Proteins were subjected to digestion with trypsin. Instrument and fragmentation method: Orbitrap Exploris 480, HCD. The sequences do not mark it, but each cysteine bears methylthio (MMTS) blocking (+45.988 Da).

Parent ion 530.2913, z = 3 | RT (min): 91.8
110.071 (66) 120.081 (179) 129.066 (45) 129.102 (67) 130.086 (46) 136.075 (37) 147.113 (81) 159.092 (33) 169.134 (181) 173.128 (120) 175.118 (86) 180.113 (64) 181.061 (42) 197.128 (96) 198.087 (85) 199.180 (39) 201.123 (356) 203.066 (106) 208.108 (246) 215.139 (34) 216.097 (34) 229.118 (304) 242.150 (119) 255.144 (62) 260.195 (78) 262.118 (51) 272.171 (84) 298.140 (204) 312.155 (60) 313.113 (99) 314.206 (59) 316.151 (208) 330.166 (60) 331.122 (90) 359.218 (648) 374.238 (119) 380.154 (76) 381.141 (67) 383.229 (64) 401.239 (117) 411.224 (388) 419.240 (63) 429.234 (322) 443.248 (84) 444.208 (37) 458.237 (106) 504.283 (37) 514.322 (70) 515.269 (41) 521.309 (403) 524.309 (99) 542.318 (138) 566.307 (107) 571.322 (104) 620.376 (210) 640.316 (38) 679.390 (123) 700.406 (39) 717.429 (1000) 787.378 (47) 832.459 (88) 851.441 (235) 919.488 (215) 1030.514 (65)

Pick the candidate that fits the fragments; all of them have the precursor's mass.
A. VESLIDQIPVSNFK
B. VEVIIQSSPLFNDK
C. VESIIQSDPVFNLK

Answer: C, VESIIQSDPVFNLK. In terms of matched b and y ions, the counts are 5 for A, 2 for B and 13 for C.

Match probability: 99%
Matched peaks:
  717.429 y_6
  359.218 y_6^2
  521.309 y_4
  411.224 b_4-H2O
  201.123 a_2
  429.234 b_4
  229.118 b_2
  919.488 y_8
  620.376 y_5
  316.151 b_3
  298.140 b_3-H2O
  169.134 internal-PV-CO
  120.081 immonium F
  542.318 b_5
  374.238 y_3
  242.150 internal-IQ
  401.239 a_4
  203.066 internal-SD
  458.237 internal-PVFN
  571.322 internal-PVFNL
  524.309 b_5-H2O
  313.113 internal-QSD-H2O
  197.128 internal-PV
  331.122 internal-QSD
  832.459 y_7
  198.087 internal-QS-H2O
  443.248 internal-ESII
  147.113 y_1
  260.195 y_2
  514.322 a_5
  129.102 y_1-H2O
  1030.514 y_9-NH3
  312.155 internal-DPV
  330.166 internal-ESI
  314.206 internal-SII
  262.118 internal-FN
  130.086 y_1-NH3
  515.269 y_9-H2O^2
  700.406 y_6-NH3
  444.208 internal-IQSD
  504.283 y_4-NH3
  216.097 internal-QS